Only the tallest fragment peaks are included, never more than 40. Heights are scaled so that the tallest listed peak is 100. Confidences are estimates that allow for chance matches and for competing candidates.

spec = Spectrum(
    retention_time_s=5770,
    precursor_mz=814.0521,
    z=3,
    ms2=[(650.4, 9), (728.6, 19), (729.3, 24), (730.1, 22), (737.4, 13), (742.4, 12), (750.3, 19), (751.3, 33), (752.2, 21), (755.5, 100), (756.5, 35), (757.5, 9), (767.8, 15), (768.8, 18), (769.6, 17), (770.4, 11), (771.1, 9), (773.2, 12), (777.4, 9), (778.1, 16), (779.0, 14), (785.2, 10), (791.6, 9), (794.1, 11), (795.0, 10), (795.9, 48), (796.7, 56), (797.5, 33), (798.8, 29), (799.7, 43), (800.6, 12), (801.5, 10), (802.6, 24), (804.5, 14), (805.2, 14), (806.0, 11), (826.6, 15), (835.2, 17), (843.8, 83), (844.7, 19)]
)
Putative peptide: MEDLMQVYDQFTLAPPLPSASS
Est. probability: 0.60
Alternatives: anything else (confidence 0.40)
Peaks accounted for: 755.5 y(8)+, 751.3 b(12)++, 843.8 b(14)++ +LA, 756.5 y(8)+ iso1

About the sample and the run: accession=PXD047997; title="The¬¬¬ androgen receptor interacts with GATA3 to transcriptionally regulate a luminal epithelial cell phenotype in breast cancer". The sample was prepared from Homo sapiens. Sample conditions: material: breast cancer cell line chromatin; extract: chromatin immunoprecipitation (RIME). Proteolytic enzyme: trypsin. Precursors were fragmented using CID; instrument: LTQ Orbitrap Velos. Expect fragment mass errors of up to 0.5 m/z.